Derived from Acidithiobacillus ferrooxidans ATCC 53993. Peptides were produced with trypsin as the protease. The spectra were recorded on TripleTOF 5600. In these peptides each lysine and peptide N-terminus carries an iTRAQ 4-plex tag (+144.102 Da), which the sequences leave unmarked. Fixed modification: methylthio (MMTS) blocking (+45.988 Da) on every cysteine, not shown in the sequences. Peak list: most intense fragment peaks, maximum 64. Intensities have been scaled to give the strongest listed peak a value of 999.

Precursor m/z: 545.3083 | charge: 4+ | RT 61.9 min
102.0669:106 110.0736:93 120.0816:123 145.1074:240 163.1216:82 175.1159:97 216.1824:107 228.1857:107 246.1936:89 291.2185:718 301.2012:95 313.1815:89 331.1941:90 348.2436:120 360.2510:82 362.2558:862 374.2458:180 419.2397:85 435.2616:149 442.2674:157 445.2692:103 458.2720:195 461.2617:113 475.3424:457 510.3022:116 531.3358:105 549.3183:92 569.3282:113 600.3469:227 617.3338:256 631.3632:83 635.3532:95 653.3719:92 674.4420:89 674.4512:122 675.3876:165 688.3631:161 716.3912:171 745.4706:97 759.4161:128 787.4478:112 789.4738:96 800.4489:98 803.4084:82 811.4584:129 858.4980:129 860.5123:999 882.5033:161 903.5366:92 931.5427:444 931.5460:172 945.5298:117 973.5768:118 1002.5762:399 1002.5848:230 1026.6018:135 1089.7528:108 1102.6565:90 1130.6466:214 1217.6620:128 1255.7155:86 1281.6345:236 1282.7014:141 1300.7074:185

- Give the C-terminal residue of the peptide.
  Lysine (K).

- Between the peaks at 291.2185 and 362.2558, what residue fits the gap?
  A residue mass of 71.0371, that of alanine (A), matches the observed gap of 71.0373.

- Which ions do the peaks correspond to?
  y1 (291.2185), y2 (362.2558), y3 (475.3424), y6 (789.4738), b4 (674.4420), b5 (745.4706), b6 (860.5123), b7 (931.5460), b8 (1002.5848), b9 (1130.6466), b10 (1217.6620), b10-H2O++ (600.3469), b11-H2O (1300.7074), a1 (216.1824), a3 (374.2458), a9 (1102.6565)

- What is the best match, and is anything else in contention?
  * VSAKADAAQSTANEALAK (0.99)

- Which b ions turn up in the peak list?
  b4, b5, b6, b7, b8, b9 and b10.

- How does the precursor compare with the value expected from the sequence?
  From the calculated m/z, 545.3077, an error of +1.1 ppm follows.

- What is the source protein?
  Lipoprotein (DN052_10385, A0A2W1KNB7), residues 31 to 48.